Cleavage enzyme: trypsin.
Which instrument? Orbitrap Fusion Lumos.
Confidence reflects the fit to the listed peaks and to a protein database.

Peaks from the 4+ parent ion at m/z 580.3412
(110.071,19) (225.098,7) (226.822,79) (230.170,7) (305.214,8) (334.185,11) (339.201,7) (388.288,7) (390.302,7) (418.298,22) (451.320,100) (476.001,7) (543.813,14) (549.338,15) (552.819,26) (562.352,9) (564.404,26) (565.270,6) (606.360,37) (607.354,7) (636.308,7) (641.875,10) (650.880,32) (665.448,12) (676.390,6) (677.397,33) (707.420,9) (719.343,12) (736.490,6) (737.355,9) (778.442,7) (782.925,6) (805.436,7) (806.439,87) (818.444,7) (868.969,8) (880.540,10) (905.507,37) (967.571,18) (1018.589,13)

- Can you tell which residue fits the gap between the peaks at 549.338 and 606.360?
  Gap: 57.022 | Match: glycine (G) | Residue mass: 57.021

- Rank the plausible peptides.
  [TMTpro]-LMGAEVIPVHSGSATLK[TMTpro]
Est. probability: 99%
Could also be: none close

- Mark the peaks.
  451.320 y(1); 564.404 y(2); 665.448 y(3); 736.490 y(4); 880.540 y(6); 967.571 y(7); 552.819 y(8)++; 650.880 y(10)++; 707.420 y(11)++; 418.298 b(1); 549.338 b(2); 606.360 b(3); 677.397 b(4); 806.439 b(5); 905.507 b(6); 1018.589 b(7); 676.390 b(10)++; 543.813 y(8)-H2O++; 641.875 y(10)-H2O++; 782.925 b(13)-H2O++; 818.444 b(14)-H2O++; 868.969 b(15)-H2O++; 390.302 a(1); 778.442 a(5); 225.098 HS internal; 334.185 PVH internal; 565.270 PVHSGS internal; 110.071 immonium H; 305.214 tag ion

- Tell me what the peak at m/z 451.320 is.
  m/z 451.320 is labelled y(1), which refers to the last residue (K), charge 1+.

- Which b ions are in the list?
  b1, b2, b3, b4, b5, b6, b7 and b10.